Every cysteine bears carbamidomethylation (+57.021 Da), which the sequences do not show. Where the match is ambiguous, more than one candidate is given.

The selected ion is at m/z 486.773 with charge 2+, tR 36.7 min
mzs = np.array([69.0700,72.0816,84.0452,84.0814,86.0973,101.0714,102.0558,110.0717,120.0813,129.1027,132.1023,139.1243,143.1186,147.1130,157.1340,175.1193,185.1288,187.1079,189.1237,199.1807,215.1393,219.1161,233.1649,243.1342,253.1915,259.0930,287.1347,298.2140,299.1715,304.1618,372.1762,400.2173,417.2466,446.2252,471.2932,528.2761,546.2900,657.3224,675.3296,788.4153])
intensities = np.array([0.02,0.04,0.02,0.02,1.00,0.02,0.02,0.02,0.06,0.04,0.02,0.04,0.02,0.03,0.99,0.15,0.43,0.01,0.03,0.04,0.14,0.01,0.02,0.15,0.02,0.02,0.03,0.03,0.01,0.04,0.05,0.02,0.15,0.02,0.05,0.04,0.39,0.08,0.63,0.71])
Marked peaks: {"175.1193": "y1", "304.1618": "y2", "417.2466": "y3", "546.2900": "y4", "675.3296": "y5", "788.4153": "y6", "185.1288": "b2", "298.2140": "b3", "287.1347": "y2-NH3", "400.2173": "y3-NH3", "528.2761": "y4-H2O", "657.3224": "y5-H2O", "157.1340": "a2", "215.1393": "internal-IE-CO", "243.1342": "internal-IE", "259.0930": "internal-EE", "372.1762": "internal-IEE", "84.0452": "E-H2O immonium", "86.0973": "L/I immonium", "102.0558": "E immonium"}
Match: AIIEEIER
Confidence: almost certain
Elemental formula: C42H73N11O15
Cleavages seen: 6 of 7
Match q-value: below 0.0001
Order not shown by the fragments: A1-I2

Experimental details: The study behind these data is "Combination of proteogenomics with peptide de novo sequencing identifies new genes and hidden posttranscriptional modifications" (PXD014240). The sample was taken from Sordaria macrospora. Conditions of this sample: strain: R19027 (wild type); genotype: wild type; genome: PRJNA391581; material: mycelium; time: 7 days; medium: BMM liquid medium; method: trypsin digestion, pH 8. enzyme=trypsin.